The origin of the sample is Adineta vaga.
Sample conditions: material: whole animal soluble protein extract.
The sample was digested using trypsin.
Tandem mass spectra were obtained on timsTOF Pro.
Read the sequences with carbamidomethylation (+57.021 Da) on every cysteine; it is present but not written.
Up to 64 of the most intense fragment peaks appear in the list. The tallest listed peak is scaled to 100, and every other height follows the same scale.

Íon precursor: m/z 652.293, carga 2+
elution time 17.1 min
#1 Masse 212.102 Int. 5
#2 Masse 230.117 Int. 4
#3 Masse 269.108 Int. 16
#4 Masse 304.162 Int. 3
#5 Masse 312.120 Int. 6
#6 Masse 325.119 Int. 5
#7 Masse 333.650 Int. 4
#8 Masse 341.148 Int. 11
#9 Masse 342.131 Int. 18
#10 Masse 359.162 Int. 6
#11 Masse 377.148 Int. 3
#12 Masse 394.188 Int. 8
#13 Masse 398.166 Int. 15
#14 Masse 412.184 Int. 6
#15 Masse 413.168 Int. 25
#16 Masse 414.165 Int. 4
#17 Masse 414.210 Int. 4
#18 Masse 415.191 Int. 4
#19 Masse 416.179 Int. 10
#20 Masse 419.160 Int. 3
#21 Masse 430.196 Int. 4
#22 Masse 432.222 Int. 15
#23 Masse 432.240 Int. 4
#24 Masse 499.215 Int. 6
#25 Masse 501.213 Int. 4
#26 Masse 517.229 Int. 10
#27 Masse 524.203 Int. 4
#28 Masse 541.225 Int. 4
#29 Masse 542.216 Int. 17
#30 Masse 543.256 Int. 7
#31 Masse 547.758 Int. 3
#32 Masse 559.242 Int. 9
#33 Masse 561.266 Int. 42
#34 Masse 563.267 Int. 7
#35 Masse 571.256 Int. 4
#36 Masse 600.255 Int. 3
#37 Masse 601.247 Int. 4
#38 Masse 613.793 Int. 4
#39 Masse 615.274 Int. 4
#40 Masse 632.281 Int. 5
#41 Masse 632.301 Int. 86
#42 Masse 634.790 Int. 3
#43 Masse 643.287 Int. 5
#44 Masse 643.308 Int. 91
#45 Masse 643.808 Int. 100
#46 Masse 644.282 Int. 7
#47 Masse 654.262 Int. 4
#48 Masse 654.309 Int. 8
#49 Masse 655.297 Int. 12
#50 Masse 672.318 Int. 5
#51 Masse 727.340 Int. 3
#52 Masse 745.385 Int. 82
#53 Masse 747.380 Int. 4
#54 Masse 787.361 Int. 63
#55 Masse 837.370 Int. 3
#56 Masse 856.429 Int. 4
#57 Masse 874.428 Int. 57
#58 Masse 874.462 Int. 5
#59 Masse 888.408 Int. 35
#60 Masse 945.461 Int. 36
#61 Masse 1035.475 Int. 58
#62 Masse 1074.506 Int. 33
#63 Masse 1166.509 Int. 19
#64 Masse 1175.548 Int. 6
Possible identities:
1) HMFTPEEEQR	0.99
Molecular formula: C55H82N16O19S
Calculated mass: 1302.5663 Da
Intensity explained: 31%
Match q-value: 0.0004
Peaks accounted for: y3 at 432.222; y4 at 561.266; y6 at 787.361; y6^2 at 394.188; y7 at 888.408; y8 at 1035.475; y9 at 1166.509; b2 at 269.108; b3 at 416.179; b4 at 517.229; b8^2 at 501.213; y3-H2O at 414.210; y3-NH3 at 415.191; y4-H2O at 543.256; b3-H2O at 398.166; b4-H2O at 499.215; prec-H2O^2 at 643.287
Likely co-fragmented peptide: QTEAEIAEQER/2 at m/z 652.31, with b2 at 230.117; y2 at 304.162; b4 at 430.196; b5 at 559.242; y5 at 632.301; y6 at 745.385; y7 at 874.428; y9 at 1074.506